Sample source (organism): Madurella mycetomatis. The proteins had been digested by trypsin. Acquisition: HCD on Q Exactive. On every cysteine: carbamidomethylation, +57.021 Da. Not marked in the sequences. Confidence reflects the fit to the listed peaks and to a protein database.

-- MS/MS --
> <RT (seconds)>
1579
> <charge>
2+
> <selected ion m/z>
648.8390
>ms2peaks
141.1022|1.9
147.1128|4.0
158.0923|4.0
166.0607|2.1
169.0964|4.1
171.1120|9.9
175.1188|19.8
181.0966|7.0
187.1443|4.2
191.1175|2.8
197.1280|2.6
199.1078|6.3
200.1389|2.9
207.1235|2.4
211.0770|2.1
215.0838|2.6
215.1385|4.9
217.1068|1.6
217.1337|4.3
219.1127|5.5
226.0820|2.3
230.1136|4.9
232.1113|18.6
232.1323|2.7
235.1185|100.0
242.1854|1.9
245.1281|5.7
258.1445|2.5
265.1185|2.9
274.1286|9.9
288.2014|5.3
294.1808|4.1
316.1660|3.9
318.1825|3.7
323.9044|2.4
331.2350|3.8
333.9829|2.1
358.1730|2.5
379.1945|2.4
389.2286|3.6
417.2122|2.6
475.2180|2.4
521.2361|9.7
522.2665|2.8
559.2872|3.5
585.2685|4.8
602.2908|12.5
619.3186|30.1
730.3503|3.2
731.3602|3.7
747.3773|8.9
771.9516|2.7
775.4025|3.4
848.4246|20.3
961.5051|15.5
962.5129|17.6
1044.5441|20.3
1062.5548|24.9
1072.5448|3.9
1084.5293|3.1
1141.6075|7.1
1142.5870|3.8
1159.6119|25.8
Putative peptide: HPTLTQPFAER (confidence 99%)
Formula: C58H89N17O17 | Calculated monoisotopic mass: 1295.6622 Da | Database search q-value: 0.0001 | From protein: Orotidine 5'-phosphate decarboxylase (MMYC01_201197, A0A175VS03) | Position in protein: 5-15 | Taxon: Madurella mycetomatis | Measured neutral mass: 1295.663 Da
Annotation: y1-17 158.09, int PT-28 171.11, y1 175.12, int PT-18 181.10, int TL-28 187.14, int FA-28 191.12, int TL-18 197.13, int PT 199.11, a2 207.12, int TL 215.14, b2-18 217.11, int PF-28 217.13, int FA 219.11, int TQ 230.11, b2 235.12, int PF 245.13, int PFA 316.17, y3-17 358.17, y4 522.27, y5-17 602.29, y5 619.32, y6-17 730.35, y6 747.38, b7 775.40, y7 848.42, y8 961.51, y8 13C 962.51, y9-18 1044.54, y9 1062.55, y10-18 1141.61, y10-17 1142.59, y10 1159.61